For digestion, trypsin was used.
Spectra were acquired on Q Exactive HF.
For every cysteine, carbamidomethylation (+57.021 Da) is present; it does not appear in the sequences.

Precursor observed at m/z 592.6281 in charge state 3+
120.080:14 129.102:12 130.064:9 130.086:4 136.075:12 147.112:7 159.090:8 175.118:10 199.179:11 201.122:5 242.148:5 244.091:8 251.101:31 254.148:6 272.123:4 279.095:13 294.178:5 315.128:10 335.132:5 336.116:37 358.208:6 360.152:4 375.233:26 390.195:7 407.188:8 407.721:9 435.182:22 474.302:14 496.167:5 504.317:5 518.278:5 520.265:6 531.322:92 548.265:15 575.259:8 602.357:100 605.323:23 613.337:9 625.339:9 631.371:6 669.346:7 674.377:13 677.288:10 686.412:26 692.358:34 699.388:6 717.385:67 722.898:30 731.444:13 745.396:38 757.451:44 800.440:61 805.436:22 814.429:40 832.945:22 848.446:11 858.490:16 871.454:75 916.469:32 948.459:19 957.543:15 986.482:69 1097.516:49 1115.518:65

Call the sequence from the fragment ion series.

The precursor ion at m/z 592.6281 carries charge 3+, so its neutral mass is 1774.862 Da.

y series, C-terminal end first, starting from the mass of water plus a proton (19.018):
y1 175.118: +156.100 = R
y3 375.233: +200.115 = a gap (could be L/I + S, or T + V, in either order)
y4 474.302: +99.069 = V
y5 531.322: +57.020 = G
y6 602.357: +71.035 = A
y7 717.385: +115.028 = D
y8 814.429: +97.044 = P
y9 871.454: +57.025 = G
y10 986.482: +115.028 = D
y11 1115.518: +129.036 = E
Whole peptide (MH+) minus the last y ion: 660.35 = residues left unassigned

b series, reading in from the N-terminus, initial value a proton (1.007):
b2 279.095: +278.088 = a gap (could be D + Y, or M + M(+15.99), in either order)
b3 336.116: +57.021 = G
b4 435.182: +99.066 = V
b5 548.265: +113.083 = L/I

Across the two ladders, b 548.265 to the complement of y 1115.518: 113.09 = L/I

That gives {278.088}GVLLEDGPDAGV{200.115}R; these steps do not settle the rest. L stands for leucine or isoleucine, which have the same mass.

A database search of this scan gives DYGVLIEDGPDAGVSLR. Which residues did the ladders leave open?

Gap 278.088 -> DY (278.090)
Gap 200.115 -> SL (200.116)
Peptide mass: 1774.874 Da (calculated).

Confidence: 99%
Ions assigned: y(1)+ at 175.118; y(3)+ at 375.233; y(4)+ at 474.302; y(5)+ at 531.322; y(6)+ at 602.357; y(7)+ at 717.385; y(8)+ at 814.429; y(8)++ at 407.721; y(9)+ at 871.454; y(10)+ at 986.482; y(11)+ at 1115.518; b(2)+ at 279.095; b(3)+ at 336.116; b(4)+ at 435.182; b(5)+ at 548.265; y(3)-NH3+ at 358.208; y(11)-H2O+ at 1097.516; a(2)+ at 251.101; a(4)+ at 407.188; internal SL at 201.122; internal DAG at 244.091; Imm-Y at 136.075